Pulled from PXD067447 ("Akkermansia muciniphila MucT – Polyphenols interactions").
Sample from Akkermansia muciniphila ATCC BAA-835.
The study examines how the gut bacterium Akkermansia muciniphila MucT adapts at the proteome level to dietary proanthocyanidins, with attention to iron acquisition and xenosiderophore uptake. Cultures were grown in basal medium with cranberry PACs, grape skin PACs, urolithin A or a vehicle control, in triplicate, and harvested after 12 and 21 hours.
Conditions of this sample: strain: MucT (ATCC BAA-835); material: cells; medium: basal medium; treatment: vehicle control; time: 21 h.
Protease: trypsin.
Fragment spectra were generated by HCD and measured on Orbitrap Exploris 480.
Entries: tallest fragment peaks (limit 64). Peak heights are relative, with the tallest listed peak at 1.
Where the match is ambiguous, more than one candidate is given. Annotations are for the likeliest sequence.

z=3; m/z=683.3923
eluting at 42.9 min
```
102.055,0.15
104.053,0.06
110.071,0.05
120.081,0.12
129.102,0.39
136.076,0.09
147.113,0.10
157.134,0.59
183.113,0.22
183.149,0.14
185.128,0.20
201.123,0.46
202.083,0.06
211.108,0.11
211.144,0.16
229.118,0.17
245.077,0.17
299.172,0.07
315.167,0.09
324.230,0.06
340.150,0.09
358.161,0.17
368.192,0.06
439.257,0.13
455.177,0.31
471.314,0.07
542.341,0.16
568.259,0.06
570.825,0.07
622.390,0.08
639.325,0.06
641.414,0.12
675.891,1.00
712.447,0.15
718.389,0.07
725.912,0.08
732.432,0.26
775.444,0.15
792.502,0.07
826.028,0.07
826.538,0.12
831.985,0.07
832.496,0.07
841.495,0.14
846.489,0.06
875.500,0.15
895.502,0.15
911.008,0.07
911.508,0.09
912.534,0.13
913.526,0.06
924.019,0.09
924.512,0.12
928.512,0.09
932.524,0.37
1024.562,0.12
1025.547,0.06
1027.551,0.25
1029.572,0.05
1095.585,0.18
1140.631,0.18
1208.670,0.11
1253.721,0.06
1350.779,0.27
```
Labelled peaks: {"147.113": "y_1 +K", "622.390": "y_5", "792.502": "y_7 +GL", "895.502": "y_8 +C", "1024.562": "y_9 +E", "1095.585": "y_10 +A", "1208.670": "y_11 +L", "725.912": "y_13 2+ +NK", "775.444": "y_14 2+ +V", "831.985": "y_15 2+ +L", "875.500": "y_16 2+ +S", "932.524": "y_17 2+ +N", "185.128": "b_2 +AI", "299.172": "b_3 +N", "129.102": "y_1-H2O", "439.257": "y_8-H2O 2+", "924.019": "y_17-NH3 2+", "368.192": "b_4-H2O", "157.134": "a_2", "315.167": "int(INS)", "102.055": "immonium E", "120.081": "immonium F"}
Proposed sequence: AINSLVNKLAECGLSKFIK
Confidence: 99%
PTMs: none; Chemical formula: C92H158N24O26S; Calculated mass: 2047.1500 Da; Precursor mass error: +2.5 ppm; Matched intensity: 36%; From protein: Uncharacterized protein (Amuc_1100, B2UR41); Taxon: Akkermansia muciniphila; Measured neutral mass: 2047.155 Da; Residues the ladder does not order: A1-I2, N7-K8, G13-L14, S15-I18
Probably co-isolated: EVEDLLPLLDAEAVAARPK/3 at m/z 683.71, with b_2 229.118, b_3 358.161, y_5 542.341, y_6 641.414, y_7 712.447, y_8 841.495, y_10 1027.551, y_11 1140.631, y_12 1253.721, y_13 1350.779